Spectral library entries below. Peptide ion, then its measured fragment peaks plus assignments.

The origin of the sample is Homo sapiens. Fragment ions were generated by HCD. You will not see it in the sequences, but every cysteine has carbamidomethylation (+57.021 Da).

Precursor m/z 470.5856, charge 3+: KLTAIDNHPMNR
517.259 ... 100 [y4+]
129.103 ... 47
585.287 ... 34 [y10++ isotope]
584.785 ... 33 [y10++]
110.073 ... 21 [immonium H]
641.829 ... 19 [y11++ isotope]
883.391 ... 17 [y7+]
498.742 ... 16 [y8++]
465.244 ... 16
641.329 ... 15 [y11++]
534.263 ... 14 [y9++]
259.134 ... 14 [y4++]
576.773 ... 14 [y10-NH3++ isotope]
384.684 ... 12 [y6++]
576.273 ... 11 [y10-NH3++]
654.319 ... 10 [y5+]
442.202 ... 10 [y7++]
464.913 ... 10 [p-NH3+++]
768.365 ... 9 [y6+]
420.205 ... 9 [y3+]
268.168 ... 9 [internal LTA-H2O]
197.166 ... 9
173.094 ... 9 [internal TA]
996.473 ... 9 [y8+]
175.120 ... 8 [y1+]
252.111 ... 8 [internal NH]
633.317 ... 7 [y11-NH3++ isotope]
642.311 ... 7
197.130 ... 7 [internal LT-H2O]
459.574 ... 7
632.817 ... 6 [y11-NH3++]
145.099 ... 6 [internal TA-CO]
500.235 ... 6 [y4-NH3+]
459.238 ... 5
376.171 ... 5 [y6-NH3++]
1067.518 ... 5 [y9+]
235.085 ... 5
624.315 ... 5
327.664 ... 5 [y5++]
652.310 ... 4
242.188 ... 4 [b2+]
224.177 ... 4 [b2-H2O+]
756.433 ... 4 [b7+]
575.781 ... 4 [y10-H2O++]
187.145 ... 3 [internal LT-CO]
433.251 ... 3
289.164 ... 2 [y2+]
433.683 ... 2 [y7-NH3++]
215.140 ... 2 [internal LT]
225.162 ... 2 [b2-NH3+]
286.178 ... 2 [internal LTA]
721.393 ... 2
447.249 ... 2 [b8++]
490.230 ... 2 [y8-NH3++]
464.582 ... 2 [p-H2O+++]
272.137 ... 2 [y2-NH3+]
738.414 ... 2 [b7-H2O+]
590.780 ... 2
224.116 ... 1 [internal NH-CO]
866.354 ... 1
739.400 ... 1 [b7-NH3+]
525.744 ... 1 [y9-NH3++]
401.204 ... 1 [internal TAID]
590.278 ... 1
Reliability: confident, 99%

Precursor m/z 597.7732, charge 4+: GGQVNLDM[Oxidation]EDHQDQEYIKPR
243.107 ... 100 [b3+]
400.265 ... 97 [y3+]
513.348 ... 94 [y4+]
272.170 ... 93 [y2+]
676.409 ... 92 [y5+]
200.138 ... 83 [internal QV-CO]
183.112 ... 76
910.393 ... 73 [y14++]
657.332 ... 62 [y10++]
115.050 ... 51 [b2+]
878.392 ... 47 [y14-CH4SO++]
805.455 ... 38 [y6+]
136.075 ... 37 [immonium Y]
820.879 ... 37 [y13-CH4SO++]
933.508 ... 36 [y7+]
607.271 ... 35 [y14+++]
228.133 ... 33 [internal QV]
338.708 ... 31 [y5++]
214.118 ... 31 [internal VN]
129.101 ... 29
325.148 ... 28 [b4-NH3+]
458.745 ... 28 [y7-NH3++]
132.076 ... 28
175.118 ... 27 [y1+]
852.883 ... 26 [y13++]
297.154 ... 25
644.962 ... 24 [y15+++]
714.844 ... 23 [y11++]
1048.540 ... 23 [y8+]
648.294 ... 23
394.169 ... 22
586.265 ... 22
770.360 ... 21 [y12-H2O++]
568.924 ... 21 [y13+++]
682.973 ... 21 [y16+++]
779.364 ... 19 [y12++]
700.372 ... 19
585.932 ... 18
645.618 ... 18
916.483 ... 17 [y7-NH3+]
129.065 ... 17
211.106 ... 17
1176.592 ... 17 [y9+]
971.934 ... 17
580.284 ... 16 [y9-NH3++]
467.259 ... 16 [y7++]
869.887 ... 16
588.799 ... 15 [y9++]
342.174 ... 15 [b4+]
155.117 ... 14
934.935 ... 14
314.180 ... 14 [a4+]
803.426 ... 14
186.086 ... 14 [internal GQ]
215.113 ... 13 [a3+]
169.096 ... 13
887.275 ... 13
623.627 ... 13
110.071 ... 12 [immonium H]
716.335 ... 12
1049.528 ... 12
548.259 ... 12
240.133 ... 12
802.429 ... 11
Reliability: confident, 99%

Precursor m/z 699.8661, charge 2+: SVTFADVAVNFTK
964.511 ... 100 [y9+]
159.114 ... 89 [a2+]
315.041 ... 85
221.129 ... 71 [internal TF-CO]
893.476 ... 47 [y8+]
187.109 ... 44 [b2+]
270.145 ... 40 [b3-H2O+]
1213.618 ... 39
679.382 ... 39 [y6+]
509.276 ... 34 [y4+]
778.453 ... 32 [y7+]
1112.579 ... 32
1212.628 ... 31 [y11+]
249.124 ... 30 [internal TF]
471.991 ... 29
1111.589 ... 28 [y10+]
608.344 ... 26 [y5+]
539.007 ... 26
288.156 ... 26 [b3+]
496.986 ... 22
120.082 ... 20 [immonium F]
395.232 ... 11 [y3+]
341.219 ... 10
129.103 ... 8 [y1-H2O+]
435.186 ... 8
895.498 ... 8
520.996 ... 8
538.007 ... 8
488.254 ... 8 [b5-H2O+]
297.031 ... 8
417.214 ... 8 [b4-H2O+]
334.142 ... 6 [internal FAD]
949.455 ... 6
615.302 ... 6
399.208 ... 6
256.002 ... 5
404.405 ... 5
603.285 ... 5 [b6-H2O+]
558.282 ... 5
451.130 ... 5
248.162 ... 5 [y2+]
274.016 ... 5
194.443 ... 5
298.013 ... 4
242.152 ... 4
191.119 ... 4
160.994 ... 3
187.096 ... 3
154.500 ... 3
140.951 ... 3
111.827 ... 3
141.436 ... 3
159.433 ... 3
Reliability: confident, 99%